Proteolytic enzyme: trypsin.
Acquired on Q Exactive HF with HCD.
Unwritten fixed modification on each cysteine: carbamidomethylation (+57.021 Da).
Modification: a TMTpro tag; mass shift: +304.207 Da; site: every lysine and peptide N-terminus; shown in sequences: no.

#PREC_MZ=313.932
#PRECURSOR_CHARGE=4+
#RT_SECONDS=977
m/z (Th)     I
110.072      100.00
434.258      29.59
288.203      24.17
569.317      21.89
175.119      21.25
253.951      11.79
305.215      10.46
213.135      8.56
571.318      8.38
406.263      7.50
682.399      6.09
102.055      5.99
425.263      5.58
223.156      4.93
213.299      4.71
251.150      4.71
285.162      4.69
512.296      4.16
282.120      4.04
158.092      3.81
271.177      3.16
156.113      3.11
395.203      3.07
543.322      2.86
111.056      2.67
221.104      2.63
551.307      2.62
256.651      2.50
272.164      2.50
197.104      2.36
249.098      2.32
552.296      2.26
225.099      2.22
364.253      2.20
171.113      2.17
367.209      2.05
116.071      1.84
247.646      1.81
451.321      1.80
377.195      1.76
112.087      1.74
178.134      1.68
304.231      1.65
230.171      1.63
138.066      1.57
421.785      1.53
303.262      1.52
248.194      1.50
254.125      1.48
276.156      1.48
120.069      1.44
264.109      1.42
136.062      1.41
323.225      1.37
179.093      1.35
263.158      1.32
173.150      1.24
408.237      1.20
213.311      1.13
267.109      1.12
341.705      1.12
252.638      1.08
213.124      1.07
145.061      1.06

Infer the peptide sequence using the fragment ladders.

Charge 4+ and m/z 313.932 put the neutral mass of the precursor at 1251.699 Da.

From the C-terminus, the y series, with water plus one proton (19.018) as its origin:
y1 175.119: +156.101 = R
y2 288.203: +113.084 = L/I
y3 425.263: +137.060 = H
y4 512.296: +87.033 = S
y5 569.317: +57.021 = G
y6 682.399: +113.082 = L/I
Subtract the last y ion from the whole peptide (MH+): 570.31 = maybe E + H, after taking off the terminal +304.21; order not shown

b series, read from the N-terminus, starting from a proton (1.007):
b1 434.258: +433.251 = E with the terminal +304.21
b2 571.318: +137.060 = H

EHLGSHIR matches; calculated mass 1251.701 Da. Caveat: nothing in these steps tells L from I.

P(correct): 0.99
Marked peaks: 102.055 imm E, 110.072 imm H, 112.087 imm R-NH3, 145.061 int GS, 158.092 y1-NH3+, 171.113 int LG, 175.119 y1+, 197.104 int SH-CO, 213.135 y3++, 223.156 int HL-CO, 225.099 int SH, 247.646 y4-H2O++, 251.150 int HL, 256.651 y4++, 264.109 int GSH-H2O, 271.177 y2-NH3+, 276.156 y5-H2O++, 282.120 int GSH, 285.162 y5++, 288.203 y2+, 305.215 whole tag, 341.705 y6++, 395.203 int HLGS, 406.263 a1+, 408.237 y3-NH3+, 425.263 y3+, 434.258 b1+, 512.296 y4+, 543.322 a2+, 551.307 y5-H2O+, 569.317 y5+, 571.318 b2+, 682.399 y6+